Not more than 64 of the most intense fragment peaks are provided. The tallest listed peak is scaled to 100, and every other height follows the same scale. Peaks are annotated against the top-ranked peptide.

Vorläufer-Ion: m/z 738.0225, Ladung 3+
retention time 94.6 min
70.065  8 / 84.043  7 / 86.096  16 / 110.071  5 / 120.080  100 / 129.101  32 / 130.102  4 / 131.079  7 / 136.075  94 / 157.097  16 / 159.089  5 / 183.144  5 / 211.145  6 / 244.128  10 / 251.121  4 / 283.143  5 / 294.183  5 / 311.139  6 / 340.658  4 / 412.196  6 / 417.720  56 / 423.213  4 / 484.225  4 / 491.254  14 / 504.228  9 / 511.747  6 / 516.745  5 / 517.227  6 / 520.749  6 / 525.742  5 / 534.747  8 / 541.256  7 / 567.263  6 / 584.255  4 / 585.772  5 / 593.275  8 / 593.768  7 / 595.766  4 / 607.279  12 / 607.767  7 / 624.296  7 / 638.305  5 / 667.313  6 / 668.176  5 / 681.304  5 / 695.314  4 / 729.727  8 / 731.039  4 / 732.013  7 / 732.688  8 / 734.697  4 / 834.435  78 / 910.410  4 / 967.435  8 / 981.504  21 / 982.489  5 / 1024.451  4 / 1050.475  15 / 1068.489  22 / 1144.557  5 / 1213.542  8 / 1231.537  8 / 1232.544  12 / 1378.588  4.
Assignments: 70.065 -> P immonium, 84.043 -> E-H2O immonium, 86.096 -> L/I immonium, 110.071 -> H immonium, 120.080 -> F immonium, 129.101 -> a1, 136.075 -> Y immonium, 157.097 -> b1, 159.089 -> W immonium, 211.145 -> int(PL), 244.128 -> b2, 283.143 -> int(YF-CO), 294.183 -> y2, 311.139 -> int(YF), 412.196 -> b3-H2O, 417.720 -> y7(2+), 484.225 -> b10(2+), 491.254 -> y8(2+), 525.742 -> b11-H2O(2+), 534.747 -> b11(2+), 541.256 -> int(PLSNE), 567.263 -> b4, 607.279 -> y5-NH3, 624.296 -> y5, 638.305 -> b5, 695.314 -> b6, 732.013 -> precursor-H2O(3+), 834.435 -> y7, 910.410 -> b9, 967.435 -> b10, 981.504 -> y8, 1024.451 -> b19-H2O(2+), 1050.475 -> b11-H2O, 1068.489 -> b11, 1144.557 -> y9, 1213.542 -> b12-H2O, 1231.537 -> b12, 1232.544 -> b12 13C
Best match: [Carbamyl]-LSWHAGGTGGTYFPLSNEFK
Estimated probability: 85%
Competing matches: something else 15%
Mods: carbamylation on the N-terminus | Calculated mass: 2211.0385 Da | Matched intensity: 82% | Protein match: C4-dicarboxylate ABC transporter substrate-binding protein (imp, I3R8S8) | Taxon: Haloferax mediterranei | Residues whose order the peaks leave open: W3-H4, G7-G9, P14-L15, S16-E18, F19-K20

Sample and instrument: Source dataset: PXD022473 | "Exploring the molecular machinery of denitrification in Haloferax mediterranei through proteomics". Sample source (organism): Haloferax mediterranei ATCC 33500. Protein cleavage by trypsin. Fragmentation: CID.